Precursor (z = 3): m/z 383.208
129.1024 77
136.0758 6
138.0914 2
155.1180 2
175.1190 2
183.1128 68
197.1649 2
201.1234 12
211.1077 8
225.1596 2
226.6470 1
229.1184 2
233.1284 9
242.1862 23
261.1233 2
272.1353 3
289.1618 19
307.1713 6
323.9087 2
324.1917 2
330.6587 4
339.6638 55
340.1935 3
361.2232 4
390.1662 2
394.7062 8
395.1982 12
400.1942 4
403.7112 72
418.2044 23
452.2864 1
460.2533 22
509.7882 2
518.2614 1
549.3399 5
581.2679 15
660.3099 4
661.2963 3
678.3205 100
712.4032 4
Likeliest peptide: EVLKPYENR (0.99)
Calculated monoisotopic mass: 1146.6033 Da
Intensity explained: 73%
Observed mass: 1146.602 Da
Residues the ladder does not order: none
What each peak is: [(136.08, "immonium Y"), (175.12, "y1"), (201.12, "a2"), (211.11, "b2-H2O"), (226.65, "b4-H2O(2+)"), (229.12, "b2"), (233.13, "int. PY-CO"), (242.19, "int. LK"), (261.12, "int. PY"), (272.14, "y2-NH3"), (289.16, "y2"), (307.17, "y7(3+)"), (324.19, "b3-H2O"), (330.66, "y5-H2O(2+)"), (339.66, "y5(2+)"), (340.19, "y8(3+)"), (390.17, "int. PYE"), (394.71, "y6-H2O(2+)"), (395.20, "y6-NH3(2+)"), (400.19, "y3-H2O"), (403.71, "y6(2+)"), (418.20, "y3"), (452.29, "b4-H2O"), (460.25, "y7(2+)"), (509.79, "y8(2+)"), (518.26, "int. KPYE"), (549.34, "b5-H2O"), (581.27, "y4"), (660.31, "y5-H2O"), (661.30, "y5-NH3"), (678.32, "y5"), (712.40, "b6-H2O")]

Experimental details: Experimental condition: run type: standard. Fragmentation | HCD. These are synthetic peptides, not a digest.